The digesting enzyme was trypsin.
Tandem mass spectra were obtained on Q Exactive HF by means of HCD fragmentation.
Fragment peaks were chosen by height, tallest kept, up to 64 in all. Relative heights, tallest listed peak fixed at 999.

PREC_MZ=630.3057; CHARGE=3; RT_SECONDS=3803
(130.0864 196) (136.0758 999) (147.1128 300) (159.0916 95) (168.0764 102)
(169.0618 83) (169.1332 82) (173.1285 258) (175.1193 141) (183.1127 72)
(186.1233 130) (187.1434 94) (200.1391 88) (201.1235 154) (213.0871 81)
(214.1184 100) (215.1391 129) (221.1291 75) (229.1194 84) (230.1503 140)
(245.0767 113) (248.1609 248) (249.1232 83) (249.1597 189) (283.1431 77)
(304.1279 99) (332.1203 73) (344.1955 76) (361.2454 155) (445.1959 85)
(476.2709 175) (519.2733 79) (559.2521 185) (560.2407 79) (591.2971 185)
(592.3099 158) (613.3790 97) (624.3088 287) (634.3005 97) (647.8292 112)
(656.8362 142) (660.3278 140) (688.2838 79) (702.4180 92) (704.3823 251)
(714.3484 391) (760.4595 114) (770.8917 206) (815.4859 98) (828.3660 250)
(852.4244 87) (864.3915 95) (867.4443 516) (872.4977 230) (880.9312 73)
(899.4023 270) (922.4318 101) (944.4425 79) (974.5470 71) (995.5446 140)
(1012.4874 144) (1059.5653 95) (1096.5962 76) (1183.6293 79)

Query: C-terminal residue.
K, that is, lysine.

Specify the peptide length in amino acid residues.
Residue count: 16.

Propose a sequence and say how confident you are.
{"QGYLDESTKYLDDLTK": "90%"}

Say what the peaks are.
y1-17 at 130.0864; Y immonium at 136.0758; y1 at 147.1128; b2-18 at 168.0764; b2-17 at 169.0618; int(LT-28) at 187.1434; int(LD-28) at 201.1235; int(LT) at 215.1391; int(LD) at 229.1194; y2-18 at 230.1503; int(DE) at 245.0767; y2 at 248.1609; b3-17 at 332.1203; y3 at 361.2454; int(LDES) at 445.1959; y4 at 476.2709; b5-18 at 559.2521; b5-17 at 560.2407; y5 at 591.2971; y10^2 at 592.3099; parent-18^3 at 624.3088; y11-18^2 at 647.8292; y11^2 at 656.8362; y6 at 704.3823; y12^2 at 714.3484; y13^2 at 770.8917; y14^2 at 852.4244; y7 at 867.4443; y15^2 at 880.9312; y8 at 995.5446; y9 at 1096.5962; y10 at 1183.6293

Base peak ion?
The signal at m/z 136.0758 corresponds to Y immonium, namely the immonium ion of tyrosine.